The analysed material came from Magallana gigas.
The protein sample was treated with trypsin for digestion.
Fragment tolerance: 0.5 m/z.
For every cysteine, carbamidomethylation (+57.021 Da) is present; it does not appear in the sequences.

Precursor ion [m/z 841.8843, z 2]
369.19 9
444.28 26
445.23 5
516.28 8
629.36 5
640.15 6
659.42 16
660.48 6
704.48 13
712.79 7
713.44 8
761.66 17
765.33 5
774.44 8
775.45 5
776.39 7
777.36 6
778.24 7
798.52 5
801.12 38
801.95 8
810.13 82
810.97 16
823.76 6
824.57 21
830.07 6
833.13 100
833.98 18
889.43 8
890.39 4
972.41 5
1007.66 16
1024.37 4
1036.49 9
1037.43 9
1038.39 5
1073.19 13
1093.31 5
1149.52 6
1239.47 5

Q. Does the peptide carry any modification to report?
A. Yes. On the peptide: oxidation on M6.

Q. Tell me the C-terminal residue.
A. That is lysine (K).

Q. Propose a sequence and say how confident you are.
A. EEQFLM(ox)DDSKPAEK (high)

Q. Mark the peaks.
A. 369.19 (b(3)-H2O) | 444.28 (y(4)) | 516.28 (b(4)-H2O) | 629.36 (b(5)-H2O) | 659.42 (y(6)) | 660.48 (y(6) isotope) | 712.79 (y(12)++) | 774.44 (y(7)) | 775.45 (y(7) isotope) | 776.39 (b(6)-H2O) | 833.13 (prec-H2O++) | 889.43 (y(8)) | 890.39 (y(8) isotope) | 1024.37 (b(8)) | 1036.49 (y(9)) | 1093.31 (b(9)-H2O) | 1149.52 (y(10)) | 1239.47 (b(10))

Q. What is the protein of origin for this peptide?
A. Uncharacterized protein (CGI_10006577, K1RC37), residues 594 to 607; number of other genes with the same peptide: 6.